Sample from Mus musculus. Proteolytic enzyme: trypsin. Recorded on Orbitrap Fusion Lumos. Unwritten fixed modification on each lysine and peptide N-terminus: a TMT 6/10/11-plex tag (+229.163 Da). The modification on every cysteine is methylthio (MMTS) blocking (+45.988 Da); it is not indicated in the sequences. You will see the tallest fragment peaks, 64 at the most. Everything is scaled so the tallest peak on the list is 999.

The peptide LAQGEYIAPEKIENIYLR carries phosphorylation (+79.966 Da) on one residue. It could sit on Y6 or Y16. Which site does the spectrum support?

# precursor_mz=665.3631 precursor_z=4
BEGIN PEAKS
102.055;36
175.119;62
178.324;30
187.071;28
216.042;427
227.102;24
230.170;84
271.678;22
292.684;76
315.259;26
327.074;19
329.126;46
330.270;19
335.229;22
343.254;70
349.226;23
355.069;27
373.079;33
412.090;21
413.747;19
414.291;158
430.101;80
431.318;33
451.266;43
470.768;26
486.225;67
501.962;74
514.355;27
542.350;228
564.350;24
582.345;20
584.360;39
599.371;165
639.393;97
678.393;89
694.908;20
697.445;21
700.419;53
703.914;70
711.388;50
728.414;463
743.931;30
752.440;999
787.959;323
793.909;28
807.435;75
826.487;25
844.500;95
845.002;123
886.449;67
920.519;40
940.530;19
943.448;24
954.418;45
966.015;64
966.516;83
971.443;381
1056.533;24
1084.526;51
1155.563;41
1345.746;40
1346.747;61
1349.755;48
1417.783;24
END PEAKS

Modification site Y6, peptide LAQGEY[Phospho]IAPEKIENIYLR. The observation of y10++ at 752.440, y11++ at 787.959 and b6 at 971.443 is consistent with Y6 and inconsistent with Y16.

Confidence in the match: 99%
Interpreted peaks: y1 = 175.12; y3 = 451.27; y4 = 564.35; y5 = 678.39; y6 = 807.44; y7 = 920.52; y8++ = 639.39; y9++ = 703.91; y10++ = 752.44; y10+++ = 501.96; y11++ = 787.96; y12++ = 844.50; y13++ = 966.02; b1 = 343.25; b2 = 414.29; b3 = 542.35; b4 = 599.37; b5 = 728.41; b6 = 971.44; b7 = 1084.53; b8 = 1155.56; y9-H2O++ = 694.91; y10-NH3++ = 743.93; b4-NH3 = 582.35; b5-NH3 = 711.39; b6-NH3 = 954.42; a1 = 315.26; a3 = 514.36; a5 = 700.42; a6 = 943.45; a7 = 1056.53; internal GE = 187.07; internal PE = 227.10; internal EY[Phospho]-H2O = 355.07; internal EY[Phospho] = 373.08; internal GEY[Phospho]-H2O = 412.09; internal GEY[Phospho] = 430.10; internal PEK = 584.36; internal PEKI = 697.45; internal PEKIE = 826.49; internal PEKIEN = 940.53; Imm-E = 102.06; Imm-Y(ph) = 216.04; cleaved tag = 230.17; y12++ isotope = 845.00; y13++ isotope = 966.52